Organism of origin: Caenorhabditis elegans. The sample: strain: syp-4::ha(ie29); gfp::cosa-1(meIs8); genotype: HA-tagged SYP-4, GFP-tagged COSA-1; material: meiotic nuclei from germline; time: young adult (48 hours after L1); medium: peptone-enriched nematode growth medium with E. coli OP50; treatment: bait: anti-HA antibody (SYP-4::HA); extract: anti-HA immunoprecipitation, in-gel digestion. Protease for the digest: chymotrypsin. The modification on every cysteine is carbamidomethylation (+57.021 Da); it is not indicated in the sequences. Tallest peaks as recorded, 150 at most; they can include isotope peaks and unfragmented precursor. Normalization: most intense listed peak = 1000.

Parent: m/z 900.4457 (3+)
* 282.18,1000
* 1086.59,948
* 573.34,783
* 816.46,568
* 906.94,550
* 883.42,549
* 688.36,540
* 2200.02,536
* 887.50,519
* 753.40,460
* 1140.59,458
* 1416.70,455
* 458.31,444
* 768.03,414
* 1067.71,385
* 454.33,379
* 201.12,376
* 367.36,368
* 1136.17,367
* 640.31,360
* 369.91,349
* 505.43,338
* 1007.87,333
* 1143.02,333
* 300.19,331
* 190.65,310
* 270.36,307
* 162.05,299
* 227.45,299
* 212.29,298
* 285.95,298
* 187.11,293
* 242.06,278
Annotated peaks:
- 458.31: y4
- 573.34: y5 +D
- 688.36: y6 +D
- 816.46: y7 +K
- 1086.59: y10 +AQA
- 1416.70: y13 +TND
- 2200.02: y21
- 187.11: b2 +VS
- 300.19: b3 +L
- 887.50: b9
- 282.18: b3-H2O
- 201.12: internal SL
First choice: VSLVTGSKDGSHDTNDAQAKDDAVRL (high)
Modifications: none
Elemental formula: C110H183N35O44
Precursor mass error: -0.2 ppm
Share of listed intensity explained: 47%
From protein: Annexin (nex-1, G5EEA8)
Observed mass: 2698.315 Da
Order taken from the database: V1-S2, V4-T5, G6-D9, G10-D13, T14-D16, A17-A19, A23-L26